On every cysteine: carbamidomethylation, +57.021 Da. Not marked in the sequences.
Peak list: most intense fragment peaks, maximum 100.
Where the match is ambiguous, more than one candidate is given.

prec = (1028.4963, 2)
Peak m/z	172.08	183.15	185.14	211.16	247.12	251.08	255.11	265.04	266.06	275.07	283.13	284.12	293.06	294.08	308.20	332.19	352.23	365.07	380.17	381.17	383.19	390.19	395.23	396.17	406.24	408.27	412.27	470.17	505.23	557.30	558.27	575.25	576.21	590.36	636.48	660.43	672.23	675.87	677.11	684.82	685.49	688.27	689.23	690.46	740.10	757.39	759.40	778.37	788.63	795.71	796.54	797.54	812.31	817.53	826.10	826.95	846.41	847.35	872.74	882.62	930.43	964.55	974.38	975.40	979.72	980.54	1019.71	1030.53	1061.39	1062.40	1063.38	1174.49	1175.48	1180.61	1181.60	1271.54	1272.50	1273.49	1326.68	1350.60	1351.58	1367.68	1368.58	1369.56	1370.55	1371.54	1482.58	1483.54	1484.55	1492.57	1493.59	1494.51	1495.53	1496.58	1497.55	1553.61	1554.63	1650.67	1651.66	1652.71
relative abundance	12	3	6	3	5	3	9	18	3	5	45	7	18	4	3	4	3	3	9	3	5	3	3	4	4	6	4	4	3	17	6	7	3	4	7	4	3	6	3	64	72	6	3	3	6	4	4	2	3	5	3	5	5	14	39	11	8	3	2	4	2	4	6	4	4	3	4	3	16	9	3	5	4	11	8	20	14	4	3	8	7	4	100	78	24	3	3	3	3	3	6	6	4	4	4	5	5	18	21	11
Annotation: {"185.14": "y1", "265.04": "a2", "275.07": "b2-H2O", "293.06": "b2", "365.07": "y3-H2O", "383.19": "y3", "406.24": "b3", "470.17": "y4", "557.30": "y5", "558.27": "y5 isotope", "672.23": "y6", "684.82": "y13^2", "688.27": "b6", "689.23": "b6 isotope", "757.39": "a7", "759.40": "y7", "826.10": "y16^2", "846.41": "y8", "847.35": "y8 isotope", "974.38": "y9", "975.40": "y9 isotope", "1061.39": "y10", "1062.40": "y10 isotope", "1174.49": "y11", "1175.48": "y11 isotope", "1271.54": "y12", "1272.50": "y12 isotope", "1350.60": "y13-H2O", "1367.68": "b13-NH3", "1368.58": "y13", "1369.56": "y13 isotope", "1482.58": "b14-NH3", "1483.54": "b14-NH3 isotope", "1496.58": "y14", "1497.55": "y14 isotope", "1553.61": "y15", "1554.63": "y15 isotope", "1650.67": "y16", "1651.66": "y16 isotope"}
Call: EYIPGQPPLSQSSDSSPTR(+10.01)
Est. probability: 99%
Other candidates: none found
Modified residues: a heavy SILAC label on R19; Elemental formula: C81[13C]6H136N20[15N]4O33; Explained intensity: 56%; Order not shown by the fragments: E1-Y2, P17-T18

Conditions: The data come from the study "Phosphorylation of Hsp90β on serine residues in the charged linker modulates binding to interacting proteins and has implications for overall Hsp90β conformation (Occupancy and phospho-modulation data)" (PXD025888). The analysed material came from Homo sapiens. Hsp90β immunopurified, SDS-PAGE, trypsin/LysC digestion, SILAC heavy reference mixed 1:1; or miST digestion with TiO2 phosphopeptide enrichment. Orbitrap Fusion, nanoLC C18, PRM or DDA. Instrument of acquisition: Orbitrap Fusion. Fragment masses are of low resolution, good to about 0.5 m/z.